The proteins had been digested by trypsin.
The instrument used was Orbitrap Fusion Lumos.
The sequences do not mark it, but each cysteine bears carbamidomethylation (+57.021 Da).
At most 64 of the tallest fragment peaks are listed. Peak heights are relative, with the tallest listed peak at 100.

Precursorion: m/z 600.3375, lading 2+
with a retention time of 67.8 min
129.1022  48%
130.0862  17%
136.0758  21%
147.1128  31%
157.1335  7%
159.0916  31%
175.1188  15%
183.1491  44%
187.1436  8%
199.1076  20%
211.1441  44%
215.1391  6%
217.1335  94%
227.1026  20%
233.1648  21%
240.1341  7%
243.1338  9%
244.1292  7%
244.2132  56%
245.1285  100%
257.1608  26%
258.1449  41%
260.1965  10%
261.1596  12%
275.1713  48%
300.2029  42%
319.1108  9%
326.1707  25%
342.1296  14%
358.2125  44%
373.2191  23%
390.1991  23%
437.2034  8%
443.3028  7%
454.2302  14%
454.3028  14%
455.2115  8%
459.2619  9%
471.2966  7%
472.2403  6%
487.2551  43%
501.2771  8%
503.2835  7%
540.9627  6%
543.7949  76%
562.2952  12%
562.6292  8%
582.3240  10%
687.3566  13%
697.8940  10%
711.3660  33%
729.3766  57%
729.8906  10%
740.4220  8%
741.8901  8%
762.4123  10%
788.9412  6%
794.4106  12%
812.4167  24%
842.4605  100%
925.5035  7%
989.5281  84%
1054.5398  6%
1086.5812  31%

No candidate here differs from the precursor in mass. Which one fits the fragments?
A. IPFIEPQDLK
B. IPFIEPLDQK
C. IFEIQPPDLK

B
Matches (b and y ions) = 11 for A, 13 for B and 7 for C.

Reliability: 99%
Assignments: 147.1128 (y1), 275.1713 (y2), 390.1991 (y3), 503.2835 (y4), 729.3766 (y6), 842.4605 (y7), 989.5281 (y8), 1086.5812 (y9), 543.7949 (y9(2+)), 211.1441 (b2), 358.2125 (b3), 471.2966 (b4), 925.5035 (b8), 129.1022 (y1-H2O), 130.0862 (y1-NH3), 257.1608 (y2-H2O), 258.1449 (y2-NH3), 711.3660 (y6-H2O), 582.3240 (b5-H2O), 183.1491 (a2), 443.3028 (a4), 199.1076 (int EP-CO), 215.1391 (int IE-CO), 217.1335 (int PF-CO), 227.1026 (int EP), 233.1648 (int FI-CO), 243.1338 (int IE), 245.1285 (int PF), 261.1596 (int FI), 326.1707 (int PLD), 454.2302 (int PLDQ), 455.2115 (int EPLD), 487.2551 (int PFIE)